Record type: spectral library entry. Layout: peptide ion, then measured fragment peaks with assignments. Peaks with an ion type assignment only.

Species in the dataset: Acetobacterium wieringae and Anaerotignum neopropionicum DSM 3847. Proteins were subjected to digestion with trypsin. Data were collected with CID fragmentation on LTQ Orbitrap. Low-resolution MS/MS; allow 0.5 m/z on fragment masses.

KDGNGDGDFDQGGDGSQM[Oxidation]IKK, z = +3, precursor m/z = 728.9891
404.25 75 y(7)^2
583.06 84 y(11)^2
587.37 47 b(6)
705.07 22 y(13)-H2O^2
714.12 100 y(13)^2
718.03 51 b(15)^2
759.43 69 b(8)
760.29 21 b(8) M+1
800.11 71 y(15)^2
807.43 50 y(7)
890.51 21 b(18)-H2O^2
971.67 72 y(19)^2
979.38 21 y(9)
1003.34 18 b(10)-H2O
1028.93 79 y(20)^2
1036.52 44 y(10)
1378.61 55 b(14)
Match confidence: 99%

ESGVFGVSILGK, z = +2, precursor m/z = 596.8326
204.17 5 y(2)
274.25 3 b(3)
317.31 14 y(3)
355.08 38 b(4)-H2O
373.20 8 b(4)
430.33 6 y(4)
502.16 29 b(5)-H2O
517.45 60 y(5)
520.45 5 b(5)
559.24 23 b(6)-H2O
658.24 40 b(7)-H2O
673.55 90 y(7)
745.43 4 b(8)-H2O
820.47 100 y(8)
876.47 4 b(9)
971.39 22 b(10)-H2O
976.50 6 y(10)
989.49 7 b(10)
1028.46 6 b(11)-H2O
Match confidence: 99%

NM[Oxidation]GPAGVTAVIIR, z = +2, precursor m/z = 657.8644
262.12 19 b(2)
288.39 13 y(2)
398.22 15 b(4)-H2O
401.41 30 y(3)
498.75 8 y(10)^2
500.36 11 y(4)
526.27 23 b(6)-H2O
544.37 6 b(6)
571.56 15 y(5)
600.86 11 y(12)^2
626.27 30 b(7)-NH3
643.24 8 b(7)
648.91 24 precursor-H2O^2
672.48 54 y(6)
771.57 19 y(7)
828.62 41 y(8)
896.29 6 b(10)-H2O
897.41 11 b(10)-NH3
914.56 13 b(10)
996.57 44 y(10)
1027.53 9 b(11)
1053.59 100 y(11)
1140.58 6 b(12)
Match confidence: 99%